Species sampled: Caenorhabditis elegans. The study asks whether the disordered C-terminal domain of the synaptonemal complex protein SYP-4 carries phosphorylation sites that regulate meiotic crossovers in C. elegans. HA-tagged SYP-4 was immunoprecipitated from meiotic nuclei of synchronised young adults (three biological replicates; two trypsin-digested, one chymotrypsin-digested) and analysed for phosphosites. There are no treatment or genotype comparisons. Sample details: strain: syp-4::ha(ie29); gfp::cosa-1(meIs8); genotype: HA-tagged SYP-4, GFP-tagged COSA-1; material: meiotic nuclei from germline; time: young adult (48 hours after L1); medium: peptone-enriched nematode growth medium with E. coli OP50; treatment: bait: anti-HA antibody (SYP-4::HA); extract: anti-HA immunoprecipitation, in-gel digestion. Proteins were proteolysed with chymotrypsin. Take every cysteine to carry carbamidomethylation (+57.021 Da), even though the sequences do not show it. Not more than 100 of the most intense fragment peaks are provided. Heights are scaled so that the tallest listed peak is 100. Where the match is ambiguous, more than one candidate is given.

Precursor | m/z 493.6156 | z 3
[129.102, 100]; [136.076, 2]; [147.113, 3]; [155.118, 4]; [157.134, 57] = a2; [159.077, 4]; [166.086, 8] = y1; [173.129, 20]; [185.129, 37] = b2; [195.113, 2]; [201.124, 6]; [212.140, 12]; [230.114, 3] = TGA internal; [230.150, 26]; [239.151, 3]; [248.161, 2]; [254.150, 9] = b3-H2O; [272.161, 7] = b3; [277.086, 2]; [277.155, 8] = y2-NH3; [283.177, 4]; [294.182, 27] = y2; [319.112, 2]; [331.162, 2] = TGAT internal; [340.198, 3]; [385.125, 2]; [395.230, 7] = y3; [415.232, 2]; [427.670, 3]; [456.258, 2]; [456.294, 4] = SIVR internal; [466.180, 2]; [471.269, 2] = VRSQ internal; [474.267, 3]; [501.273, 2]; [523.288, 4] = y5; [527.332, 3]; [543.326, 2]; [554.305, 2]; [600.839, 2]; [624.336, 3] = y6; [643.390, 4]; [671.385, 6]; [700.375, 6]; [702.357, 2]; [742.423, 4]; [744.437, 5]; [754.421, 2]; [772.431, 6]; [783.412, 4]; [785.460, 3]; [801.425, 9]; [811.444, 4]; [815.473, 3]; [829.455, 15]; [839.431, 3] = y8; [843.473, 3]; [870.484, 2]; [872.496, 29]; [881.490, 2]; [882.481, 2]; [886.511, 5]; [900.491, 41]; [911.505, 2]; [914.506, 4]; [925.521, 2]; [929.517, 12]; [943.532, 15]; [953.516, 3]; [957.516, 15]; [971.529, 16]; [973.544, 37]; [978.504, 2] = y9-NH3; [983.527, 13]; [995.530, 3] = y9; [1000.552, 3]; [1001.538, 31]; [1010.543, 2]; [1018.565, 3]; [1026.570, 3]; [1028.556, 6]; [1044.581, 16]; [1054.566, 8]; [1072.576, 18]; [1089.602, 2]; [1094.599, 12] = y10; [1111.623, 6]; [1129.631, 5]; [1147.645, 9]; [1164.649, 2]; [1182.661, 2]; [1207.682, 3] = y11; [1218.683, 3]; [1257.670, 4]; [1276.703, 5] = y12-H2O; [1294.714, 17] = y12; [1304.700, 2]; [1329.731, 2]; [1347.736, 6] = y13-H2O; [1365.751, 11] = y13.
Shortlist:
  LASIVRSQTGATKF (very strong, 99%)
Modified residues: none | Calculated monoisotopic mass: 1477.8253 Da | Matched intensity: 28% | Protein's organism: Caenorhabditis elegans | Precursor neutral mass: 1477.825 Da | Stretches of unproven order: S7-Q8, G10-A11